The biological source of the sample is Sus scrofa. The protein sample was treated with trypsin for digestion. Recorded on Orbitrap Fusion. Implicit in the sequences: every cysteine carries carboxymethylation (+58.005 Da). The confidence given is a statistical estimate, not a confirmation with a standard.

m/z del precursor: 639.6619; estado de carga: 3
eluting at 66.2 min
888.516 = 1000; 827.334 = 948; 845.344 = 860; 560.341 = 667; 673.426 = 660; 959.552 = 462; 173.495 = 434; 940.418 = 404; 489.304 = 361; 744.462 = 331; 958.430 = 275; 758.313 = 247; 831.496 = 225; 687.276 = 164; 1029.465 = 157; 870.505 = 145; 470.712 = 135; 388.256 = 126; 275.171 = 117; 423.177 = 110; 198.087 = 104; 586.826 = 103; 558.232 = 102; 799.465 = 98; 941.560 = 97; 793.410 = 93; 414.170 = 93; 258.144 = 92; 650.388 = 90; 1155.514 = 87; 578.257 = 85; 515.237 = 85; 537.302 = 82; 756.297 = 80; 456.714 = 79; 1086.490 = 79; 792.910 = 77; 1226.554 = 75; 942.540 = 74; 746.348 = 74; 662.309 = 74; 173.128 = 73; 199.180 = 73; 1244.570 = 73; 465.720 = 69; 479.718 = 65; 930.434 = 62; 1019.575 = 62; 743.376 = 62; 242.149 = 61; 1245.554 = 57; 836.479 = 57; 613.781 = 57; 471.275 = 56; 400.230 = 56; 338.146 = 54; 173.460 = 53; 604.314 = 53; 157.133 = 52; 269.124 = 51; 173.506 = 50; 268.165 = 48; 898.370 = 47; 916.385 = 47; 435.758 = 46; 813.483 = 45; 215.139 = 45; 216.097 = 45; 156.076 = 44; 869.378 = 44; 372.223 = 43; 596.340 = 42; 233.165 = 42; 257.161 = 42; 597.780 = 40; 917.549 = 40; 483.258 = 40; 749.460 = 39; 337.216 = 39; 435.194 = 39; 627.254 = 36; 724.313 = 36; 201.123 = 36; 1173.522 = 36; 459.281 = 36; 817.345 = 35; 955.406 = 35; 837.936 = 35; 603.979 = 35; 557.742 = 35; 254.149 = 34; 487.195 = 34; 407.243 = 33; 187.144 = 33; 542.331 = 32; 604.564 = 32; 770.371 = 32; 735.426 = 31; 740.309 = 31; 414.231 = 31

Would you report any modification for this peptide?
No, none to report.

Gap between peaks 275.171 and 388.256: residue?
The observed gap, 113.085, agrees with the residue mass of leucine or isoleucine (L/I), 113.084.

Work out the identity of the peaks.
y2 +QK: 275.171
y3 +L: 388.256
y4 +T: 489.304
y5 +A: 560.341
y6 +I: 673.426
y6^2: 337.216
y7 +A: 744.462
y8 +S: 831.496
y9 +G: 888.516
y10 +A: 959.552
b3 +AEH: 338.146
b4^2 +G: 198.087
b5 +Y: 558.232
b6 +E: 687.276
b7 +A: 758.313
b8 +S: 845.344
b8^2: 423.177
b9 +I: 958.430
b9^2: 479.718
b10 +A: 1029.465
b10^2: 515.237
b11 +G: 1086.490
b12 +S: 1173.522
y2-18: 257.161
y2-17: 258.144
y5-18: 542.331
y8-18: 813.483
y8-18^2: 407.243
y9-18: 870.505
y9-18^2: 435.758
y10-18^2: 471.275
b7-18: 740.309
b8-18: 827.334
b8-18^2: 414.170
b9-18: 940.418
b9-18^2: 470.712
b12-18: 1155.514
b12-18^2: 578.257
b13-18: 1226.554
b13-18^2: 613.781
a8: 817.345
a9: 930.434
internal-SI-28: 173.128
internal-TL-28: 187.144
internal-SI: 201.123
internal-TL: 215.139
internal-AGS: 216.097
internal-LQ: 242.149
internal-EHGY: 487.195

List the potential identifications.
AEHGYEASIAGSAIATLQK
Probability correct: 99%

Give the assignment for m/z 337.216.
The peak at m/z 337.216 belongs to y6^2, i.e. the last 6 residues (IATLQK), charge 2+.

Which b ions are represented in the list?
b3, b4, b5, b6, b7, b8, b9, b10, b11 and b12.

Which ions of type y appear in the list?
y2, y3, y4, y5, y6, y7, y8, y9 and y10.